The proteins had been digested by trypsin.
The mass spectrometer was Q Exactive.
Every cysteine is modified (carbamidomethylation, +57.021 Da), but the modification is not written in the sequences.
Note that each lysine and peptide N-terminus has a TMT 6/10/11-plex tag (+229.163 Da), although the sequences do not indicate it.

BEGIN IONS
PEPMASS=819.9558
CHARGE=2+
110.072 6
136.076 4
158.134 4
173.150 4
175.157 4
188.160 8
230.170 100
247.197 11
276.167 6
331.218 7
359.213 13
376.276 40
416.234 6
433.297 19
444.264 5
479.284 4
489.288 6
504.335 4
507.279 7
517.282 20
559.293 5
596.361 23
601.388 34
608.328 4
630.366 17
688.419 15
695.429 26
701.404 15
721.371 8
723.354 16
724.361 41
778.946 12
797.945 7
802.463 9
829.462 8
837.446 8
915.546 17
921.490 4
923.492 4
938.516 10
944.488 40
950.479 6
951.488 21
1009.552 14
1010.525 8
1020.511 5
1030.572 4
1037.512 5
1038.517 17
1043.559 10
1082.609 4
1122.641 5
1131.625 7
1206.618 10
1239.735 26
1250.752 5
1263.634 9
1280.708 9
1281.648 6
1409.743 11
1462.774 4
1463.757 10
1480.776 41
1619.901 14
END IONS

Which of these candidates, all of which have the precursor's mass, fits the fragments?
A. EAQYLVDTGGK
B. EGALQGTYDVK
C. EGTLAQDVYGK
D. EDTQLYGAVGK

EGTLAQDVYGK, choice C.

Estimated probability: 99%
Peak identities:
- y1, 376.28
- y2, 433.30
- y3, 596.36
- y4, 695.43
- y6, 938.52
- y7, 1009.55
- y8, 1122.64
- y10, 1280.71
- b1, 359.21
- b2, 416.23
- b3, 517.28
- b4, 630.37
- b5, 701.40
- b6, 829.46
- b7, 944.49
- b8, 1043.56
- b9, 1206.62
- b10, 1263.63
- y6-17, 921.49
- a1, 331.22
- a3, 489.29
- imm. Y, 136.08
- whole tag, 230.17